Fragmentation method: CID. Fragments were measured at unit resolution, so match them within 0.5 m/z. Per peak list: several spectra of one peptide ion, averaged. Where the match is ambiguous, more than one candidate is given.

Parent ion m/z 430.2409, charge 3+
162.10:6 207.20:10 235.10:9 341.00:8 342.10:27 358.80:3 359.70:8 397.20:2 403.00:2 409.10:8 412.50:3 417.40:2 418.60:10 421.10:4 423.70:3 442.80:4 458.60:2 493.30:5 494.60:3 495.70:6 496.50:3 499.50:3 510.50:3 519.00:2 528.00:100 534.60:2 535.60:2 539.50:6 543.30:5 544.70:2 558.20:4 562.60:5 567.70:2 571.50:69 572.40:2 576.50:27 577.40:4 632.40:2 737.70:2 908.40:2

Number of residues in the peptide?
It contains 11 residues.

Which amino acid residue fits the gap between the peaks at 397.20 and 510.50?
Subtraction gives 113.30, which matches the residue mass of leucine or isoleucine (L/I) (113.08).

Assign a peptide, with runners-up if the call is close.
1. FSGLM(ox)VQLLHK, very high, 99%

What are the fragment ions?
207.20 [a2], 235.10 [b2], 397.20 [y3], 442.80 [y7(2+)], 493.30 [y4-17], 499.50 [y8(2+)], 510.50 [y4], 528.00 [y9(2+)], 571.50 [y10(2+)]